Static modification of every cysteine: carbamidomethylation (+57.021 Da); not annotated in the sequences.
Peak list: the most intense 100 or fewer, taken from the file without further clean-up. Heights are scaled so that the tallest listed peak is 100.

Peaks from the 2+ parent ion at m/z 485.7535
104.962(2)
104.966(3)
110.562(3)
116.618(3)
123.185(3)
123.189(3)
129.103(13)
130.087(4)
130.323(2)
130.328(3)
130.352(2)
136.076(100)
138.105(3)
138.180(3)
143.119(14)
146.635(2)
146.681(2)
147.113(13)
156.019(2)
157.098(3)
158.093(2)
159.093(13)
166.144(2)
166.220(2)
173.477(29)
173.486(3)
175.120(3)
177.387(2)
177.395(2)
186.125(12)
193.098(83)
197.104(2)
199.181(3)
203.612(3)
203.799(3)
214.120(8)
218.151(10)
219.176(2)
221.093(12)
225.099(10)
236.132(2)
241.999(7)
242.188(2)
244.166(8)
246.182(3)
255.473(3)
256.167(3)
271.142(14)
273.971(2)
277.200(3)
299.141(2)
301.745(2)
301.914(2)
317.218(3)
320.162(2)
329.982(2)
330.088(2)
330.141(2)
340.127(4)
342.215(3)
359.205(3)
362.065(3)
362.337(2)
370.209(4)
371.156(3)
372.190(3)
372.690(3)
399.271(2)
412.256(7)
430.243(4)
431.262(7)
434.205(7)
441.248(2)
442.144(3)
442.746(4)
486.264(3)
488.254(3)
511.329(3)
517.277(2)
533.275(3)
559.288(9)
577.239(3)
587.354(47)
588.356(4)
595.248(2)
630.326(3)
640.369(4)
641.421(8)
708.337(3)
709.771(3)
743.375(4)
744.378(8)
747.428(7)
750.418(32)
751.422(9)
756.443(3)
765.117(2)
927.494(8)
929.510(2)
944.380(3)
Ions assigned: y_1 +K 147.113, y_2 +A 218.151, y_3 +V 317.218, y_4 +N 431.262, y_6 +GV 587.354, y_7 +Y 750.418, b_2 +GY 221.093, y_1-H2O 129.103, y_1-NH3 130.087, a_2 193.098, int GV 157.098, int VN-CO 186.125, int VN 214.120, int GVN 271.142, int YGV 320.162, int GVNV 370.209, int YGVN 434.205, immonium Y 136.076, y_6 13C 588.356, y_7 13C 751.422
Match: GYYGVNVAK
ID confidence: 0.99
Modified residues: none | Precursor error: +0.5 ppm | Backbone bonds with an ion: 6 of 8 | Precursor neutral mass: 969.492 Da | Order not shown by the fragments: G1-Y2, G4-V5

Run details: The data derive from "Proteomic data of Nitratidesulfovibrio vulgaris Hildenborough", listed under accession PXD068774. Sample origin: Nitratidesulfovibrio vulgaris str. Hildenborough. The digest was prepared with trypsin. Run on Orbitrap Fusion, fragmented with HCD.